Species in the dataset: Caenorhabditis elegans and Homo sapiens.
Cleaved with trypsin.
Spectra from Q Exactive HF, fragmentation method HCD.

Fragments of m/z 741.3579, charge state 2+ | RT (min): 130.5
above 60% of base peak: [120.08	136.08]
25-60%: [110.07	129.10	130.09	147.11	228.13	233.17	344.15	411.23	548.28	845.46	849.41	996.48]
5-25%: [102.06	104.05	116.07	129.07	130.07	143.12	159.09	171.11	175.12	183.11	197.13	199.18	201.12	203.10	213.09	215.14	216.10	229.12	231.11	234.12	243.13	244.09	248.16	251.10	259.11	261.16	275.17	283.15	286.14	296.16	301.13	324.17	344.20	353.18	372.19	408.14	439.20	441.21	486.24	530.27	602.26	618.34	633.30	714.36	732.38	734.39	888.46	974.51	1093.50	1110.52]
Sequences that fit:
1) (pyro)-QFINFDSVHYTK, 99%
Modifications: cyclisation to pyroglutamate on the N-terminus
Error: +1.7 ppm
Matched intensity: 57%
Bond coverage: 9 of 11
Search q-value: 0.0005
Source protein: glutamate--tRNA ligase (ears-1, Q23315)
Residues: 642-653
Neutral mass: 1480.701 Da
Residues whose order the peaks leave open: Q1-F2, S7-V8
Fragment assignments:
110.07,imm. H
120.08,imm. F
129.10,y1-H2O
130.09,y1-NH3
136.08,imm. Y
147.11,y1
228.13,internal-IN
231.11,a2
233.17,internal-FI-CO
248.16,y2
259.11,b2
261.16,internal-FI
301.13,internal-HY
324.17,internal-SVH
344.20,a3
372.19,b3
411.23,y3
439.20,internal-DSVH
486.24,b4
530.27,y4-H2O
548.28,y4
633.30,b5
734.39,y6
849.41,y7
996.48,y8
1093.50,y9-NH3
1110.52,y9